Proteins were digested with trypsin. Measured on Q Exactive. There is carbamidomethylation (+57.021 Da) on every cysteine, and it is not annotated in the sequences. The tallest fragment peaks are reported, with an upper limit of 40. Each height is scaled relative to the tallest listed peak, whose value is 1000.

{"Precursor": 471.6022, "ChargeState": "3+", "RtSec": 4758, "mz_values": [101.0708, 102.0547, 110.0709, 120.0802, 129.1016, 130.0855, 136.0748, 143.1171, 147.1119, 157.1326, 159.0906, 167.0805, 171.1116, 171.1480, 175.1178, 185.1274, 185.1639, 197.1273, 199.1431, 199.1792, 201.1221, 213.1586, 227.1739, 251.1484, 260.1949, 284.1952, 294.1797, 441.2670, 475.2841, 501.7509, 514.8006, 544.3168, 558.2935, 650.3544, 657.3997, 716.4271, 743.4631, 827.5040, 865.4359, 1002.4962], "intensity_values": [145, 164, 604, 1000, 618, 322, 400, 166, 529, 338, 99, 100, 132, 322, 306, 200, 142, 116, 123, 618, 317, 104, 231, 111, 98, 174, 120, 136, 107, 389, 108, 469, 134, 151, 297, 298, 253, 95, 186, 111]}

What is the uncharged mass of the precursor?
It is 1411.785 Da, since (m/z − 1.00728) × 3 gives that value.

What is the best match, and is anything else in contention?
IAILHENFQTVK
Estimated probability: 99%

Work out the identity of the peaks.
101.0708 = Imm-Q; 102.0547 = Imm-E; 110.0709 = Imm-H; 120.0802 = Imm-F; 129.1016 = y1-H2O; 130.0855 = y1-NH3; 147.1119 = y1; 157.1326 = a2; 185.1274 = b2; 475.2841 = y4; 501.7509 = y8++; 558.2935 = y9++; 650.3544 = y11++; 865.4359 = y7; 1002.4962 = y8

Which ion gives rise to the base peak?
The peak at m/z 120.0802 is the ion Imm-F, which here means the immonium ion of phenylalanine.

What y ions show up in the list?
y1, y4, y7, y8, y9 and y11.